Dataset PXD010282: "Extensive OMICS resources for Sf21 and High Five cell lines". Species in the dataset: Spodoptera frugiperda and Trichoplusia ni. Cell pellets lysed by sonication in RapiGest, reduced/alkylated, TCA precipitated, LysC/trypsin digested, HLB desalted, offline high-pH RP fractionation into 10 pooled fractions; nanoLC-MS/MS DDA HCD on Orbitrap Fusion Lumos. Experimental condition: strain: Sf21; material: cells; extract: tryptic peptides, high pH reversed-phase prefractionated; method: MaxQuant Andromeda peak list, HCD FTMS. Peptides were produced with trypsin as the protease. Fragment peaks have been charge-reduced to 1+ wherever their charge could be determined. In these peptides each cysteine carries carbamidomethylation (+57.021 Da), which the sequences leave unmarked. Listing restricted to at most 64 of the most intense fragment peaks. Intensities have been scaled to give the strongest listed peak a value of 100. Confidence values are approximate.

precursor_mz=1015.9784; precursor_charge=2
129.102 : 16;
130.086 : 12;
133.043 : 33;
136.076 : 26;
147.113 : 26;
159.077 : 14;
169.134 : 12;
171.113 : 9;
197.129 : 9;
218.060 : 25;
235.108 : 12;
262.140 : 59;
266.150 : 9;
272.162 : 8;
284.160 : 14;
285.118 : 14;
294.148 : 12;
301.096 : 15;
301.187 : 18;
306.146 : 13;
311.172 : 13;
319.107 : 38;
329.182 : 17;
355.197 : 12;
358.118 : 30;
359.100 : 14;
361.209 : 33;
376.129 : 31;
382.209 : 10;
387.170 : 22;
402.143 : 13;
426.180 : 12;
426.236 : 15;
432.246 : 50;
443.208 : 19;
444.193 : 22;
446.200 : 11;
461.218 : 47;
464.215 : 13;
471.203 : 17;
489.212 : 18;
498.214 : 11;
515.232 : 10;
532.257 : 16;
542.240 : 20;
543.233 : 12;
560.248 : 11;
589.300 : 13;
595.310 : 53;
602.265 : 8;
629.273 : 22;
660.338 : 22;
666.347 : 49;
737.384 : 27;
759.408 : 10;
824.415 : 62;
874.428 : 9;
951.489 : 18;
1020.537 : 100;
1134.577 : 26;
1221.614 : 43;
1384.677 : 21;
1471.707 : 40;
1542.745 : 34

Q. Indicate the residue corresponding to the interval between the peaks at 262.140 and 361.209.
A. The match is valine (V): gap 99.069, residue mass 99.068.

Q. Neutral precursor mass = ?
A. With 1.00728 as the proton mass, (m/z − 1.00728) × 2 = 2029.942 Da.

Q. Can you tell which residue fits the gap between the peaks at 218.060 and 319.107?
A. The two peaks differ by 101.047; this matches threonine (T), residue mass 101.048.

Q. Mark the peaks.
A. 129.102 -> y_1-H2O | 130.086 -> y_1-NH3 | 133.043 -> a_1 | 136.076 -> immonium Y | 147.113 -> y_1 | 159.077 -> internal GT | 169.134 -> internal PV-CO | 171.113 -> internal GL | 197.129 -> internal PV | 218.060 -> b_2 | 235.108 -> internal AY | 262.140 -> y_2 | 266.150 -> internal PVS-H2O | 272.162 -> internal TGL | 284.160 -> internal PVS | 301.096 -> b_3-H2O | 306.146 -> internal AAY | 311.172 -> internal NPV | 319.107 -> b_3 | 329.182 -> internal GTGL | 355.197 -> internal PVSA | 358.118 -> b_4-H2O | 361.209 -> y_3 | 376.129 -> b_4 | 426.236 -> internal PVSAA | 432.246 -> y_4 | 461.218 -> a_5 | 471.203 -> b_5-H2O | 489.212 -> b_5 | 532.257 -> a_6 | 542.240 -> b_6-H2O | 560.248 -> b_6 | 589.300 -> internal PVSAAY | 595.310 -> y_5 | 629.273 -> b_7-H2O | 666.347 -> y_6 | 737.384 -> y_7 | 824.415 -> y_8 | 1020.537 -> y_10 | 1134.577 -> y_11 | 1221.614 -> y_12 | 1384.677 -> y_13 | 1471.707 -> y_14 | 1542.745 -> y_15

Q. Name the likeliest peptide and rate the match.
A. CGTGLASYSNPVSAAYAVDK - 99%